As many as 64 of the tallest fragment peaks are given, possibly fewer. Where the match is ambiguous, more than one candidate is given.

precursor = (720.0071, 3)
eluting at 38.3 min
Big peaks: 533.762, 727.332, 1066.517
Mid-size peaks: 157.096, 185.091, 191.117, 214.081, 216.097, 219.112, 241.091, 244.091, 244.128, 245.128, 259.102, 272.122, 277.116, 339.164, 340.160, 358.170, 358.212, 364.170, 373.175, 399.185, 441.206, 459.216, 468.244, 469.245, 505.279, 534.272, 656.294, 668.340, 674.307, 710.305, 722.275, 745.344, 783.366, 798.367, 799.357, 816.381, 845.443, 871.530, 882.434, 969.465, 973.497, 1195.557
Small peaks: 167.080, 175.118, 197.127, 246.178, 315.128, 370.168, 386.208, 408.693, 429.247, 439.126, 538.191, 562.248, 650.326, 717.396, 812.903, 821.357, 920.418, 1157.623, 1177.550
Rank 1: [Carbamidomethyl]-NSVTGGTAAFEPSVDYC[Carbamidomethyl]VVK
Confidence: 75%
Runners-up: something unlisted - 25%
Fragment assignments: 246.178 y2; 505.279 y4; 668.340 y5; 783.366 y6; 882.434 y7; 969.465 y8; 1066.517 y9; 533.762 y9^2; 1195.557 y10; 259.102 b2; 358.170 b3; 459.216 b4; 674.307 b7; 745.344 b8; 816.381 b9; 1177.550 y10-H2O; 241.091 b2-H2O; 340.160 b3-H2O; 441.206 b4-H2O; 656.294 b7-H2O; 727.332 b8-H2O; 798.367 b9-H2O; 799.357 b9-NH3; 157.096 internal PS-CO; 167.080 internal PS-H2O; 185.091 internal PS; 191.117 internal AF-CO; 216.097 internal TGG; 219.112 internal AF; 244.128 internal TAA; 277.116 internal FE; 399.185 internal PSVD; 439.126 internal DYC[Carbamidomethyl]; 538.191 internal VDYC[Carbamidomethyl]; 562.248 internal PSVDY; 722.275 internal PSVDYC[Carbamidomethyl]

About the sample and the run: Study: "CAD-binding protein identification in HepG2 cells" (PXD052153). The origin of the sample is Homo sapiens. The study asks how CAD (trifunctional carbamoyl-phosphate synthase, aspartate transcarbamoylase, dihydroorotase) promotes cancer cell proliferation. FLAG-tagged CAD was affinity-purified from stably expressing HepG2 cells, and co-purifying proteins were identified by tandem mass spectrometry. The sample: strain: HepG2; material: cell lysate; genotype: stable expression of FLAG-tagged CAD; treatment: pull-down with bait FLAG-CAD; extract: anti-FLAG M2 affinity purification, on-bead tryptic digest. Enzyme: trypsin. The measurements used Q Exactive as the mass spectrometer and HCD for fragmentation.